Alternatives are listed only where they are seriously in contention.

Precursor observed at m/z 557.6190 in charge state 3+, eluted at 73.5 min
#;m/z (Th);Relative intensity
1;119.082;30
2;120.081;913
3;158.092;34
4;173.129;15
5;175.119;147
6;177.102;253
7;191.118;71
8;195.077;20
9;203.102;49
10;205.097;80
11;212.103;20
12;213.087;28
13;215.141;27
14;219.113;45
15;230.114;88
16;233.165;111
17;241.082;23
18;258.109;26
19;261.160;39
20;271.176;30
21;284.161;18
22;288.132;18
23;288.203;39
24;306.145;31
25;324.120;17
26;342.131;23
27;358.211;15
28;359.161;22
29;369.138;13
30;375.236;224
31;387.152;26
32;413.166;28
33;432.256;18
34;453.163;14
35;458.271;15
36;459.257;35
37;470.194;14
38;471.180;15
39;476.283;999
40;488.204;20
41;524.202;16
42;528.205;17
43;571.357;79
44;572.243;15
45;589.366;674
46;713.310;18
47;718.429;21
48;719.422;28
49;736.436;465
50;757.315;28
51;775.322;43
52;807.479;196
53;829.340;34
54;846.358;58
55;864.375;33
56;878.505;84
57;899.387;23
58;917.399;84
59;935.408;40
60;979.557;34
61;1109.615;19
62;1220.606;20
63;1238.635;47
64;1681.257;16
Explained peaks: 175.119 = y1 +R; 288.203 = y2 +L; 375.236 = y3 +S; 476.283 = y4 +T; 589.366 = y5 +L; 736.436 = y6 +F; 807.479 = y7 +A; 878.505 = y8 +A; 979.557 = y9 +T; 205.097 = b2 +GF; 306.145 = b3 +T; 864.375 = b8; 935.408 = b9 +A; 158.092 = y1-NH3; 271.176 = y2-NH3; 358.211 = y3-NH3; 458.271 = y4-H2O; 459.257 = y4-NH3; 571.357 = y5-H2O; 718.429 = y6-H2O; 1220.606 = y11-NH3; 288.132 = b3-H2O; 775.322 = b7-H2O; 846.358 = b8-H2O; 917.399 = b9-H2O; 177.102 = a2; 191.118 = int(AF-CO); 212.103 = int(TQ-H2O); 215.141 = int(LT); 219.113 = int(AF); 230.114 = int(TQ); 233.165 = int(FL-CO); 258.109 = int(QE); 261.160 = int(FL); 369.138 = int(QEE-H2O); 387.152 = int(QEE); 120.081 = imm F
Peptide call: GFTQEETAAFLTSLR
Conf.: 0.99
Other contenders: none found
Theoretical neutral mass: 1669.8312 Da
Matched intensity: 89%
Cleavages seen: 11 of 14
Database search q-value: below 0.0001
Source protein: Uncharacterized protein (SMACR_05937, A0A8S8ZE80)
Residues: 135-149
Species: Sordaria macrospora
Observed mass: 1669.835 Da

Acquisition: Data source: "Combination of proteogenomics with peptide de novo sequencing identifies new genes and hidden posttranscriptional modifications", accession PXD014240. The biological material was derived from Sordaria macrospora. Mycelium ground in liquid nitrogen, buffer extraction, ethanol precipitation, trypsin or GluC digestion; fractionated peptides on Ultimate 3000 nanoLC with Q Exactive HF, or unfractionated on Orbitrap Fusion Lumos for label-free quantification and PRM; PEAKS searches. Recorded for this sample: strain: R19027 (wild type); genotype: wild type; genome: PRJNA391581; material: mycelium; time: 7 days; medium: BMM liquid medium; method: trypsin digestion, pH 8. The enzyme used for digestion was trypsin.